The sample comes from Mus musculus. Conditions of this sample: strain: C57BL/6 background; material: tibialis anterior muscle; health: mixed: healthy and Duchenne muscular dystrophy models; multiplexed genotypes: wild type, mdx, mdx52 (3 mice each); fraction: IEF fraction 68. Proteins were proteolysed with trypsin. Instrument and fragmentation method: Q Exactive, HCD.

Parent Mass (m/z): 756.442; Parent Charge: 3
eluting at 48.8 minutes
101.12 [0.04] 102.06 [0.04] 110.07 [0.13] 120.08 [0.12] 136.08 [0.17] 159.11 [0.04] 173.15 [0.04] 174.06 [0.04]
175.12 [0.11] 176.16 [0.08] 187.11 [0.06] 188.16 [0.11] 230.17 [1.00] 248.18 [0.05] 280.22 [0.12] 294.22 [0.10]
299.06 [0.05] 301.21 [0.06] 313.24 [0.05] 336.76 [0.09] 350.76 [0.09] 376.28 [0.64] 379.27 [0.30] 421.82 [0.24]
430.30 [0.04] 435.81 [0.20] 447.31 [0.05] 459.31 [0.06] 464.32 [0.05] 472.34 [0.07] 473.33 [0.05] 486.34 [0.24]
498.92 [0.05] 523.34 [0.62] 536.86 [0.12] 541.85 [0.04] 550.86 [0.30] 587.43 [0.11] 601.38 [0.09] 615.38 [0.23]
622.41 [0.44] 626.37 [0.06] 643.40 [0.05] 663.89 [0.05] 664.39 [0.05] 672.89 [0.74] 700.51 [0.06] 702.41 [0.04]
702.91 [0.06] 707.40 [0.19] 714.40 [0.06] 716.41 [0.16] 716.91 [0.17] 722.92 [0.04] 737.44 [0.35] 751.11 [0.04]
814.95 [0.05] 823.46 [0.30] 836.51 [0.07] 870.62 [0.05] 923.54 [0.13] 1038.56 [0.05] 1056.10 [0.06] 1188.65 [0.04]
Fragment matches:
| m/z | ion |
|---|---|
| 102.06 | E immonium |
| 120.08 | F immonium |
| 159.11 | SV-CO internal |
| 187.11 | SV internal |
| 230.17 | intact tag |
| 294.22 | b1 2+ |
| 350.76 | b2 2+ |
| 376.28 | y1 |
| 379.27 | b3 2+ |
| 435.81 | b4 2+ |
| 486.34 | b5 2+ |
| 523.34 | y2 |
| 541.85 | b6-H2O 2+ |
| 550.86 | b6 2+ |
| 587.43 | b1 |
| 615.38 | b7 2+ |
| 622.41 | y3 |
| 663.89 | b8-H2O 2+ |
| 664.39 | b8-H2O 2+ isotope |
| 672.89 | b8 2+ |
| 700.51 | b2 |
| 707.40 | b9-H2O 2+ |
| 716.41 | b9 2+ |
| 716.91 | b9 2+ isotope |
| 737.44 | y4 |
| 814.95 | b11-NH3 2+ |
| 823.46 | b11 2+ |
| 836.51 | y5 |
| 870.62 | b4 |
| 923.54 | y6 |
| 1038.56 | y7 |
Call: (tmt)-K(tmt)LGLTEEDSVDVFK(tmt)
Conf.: favoured
Measured neutral mass: 2266.304 Da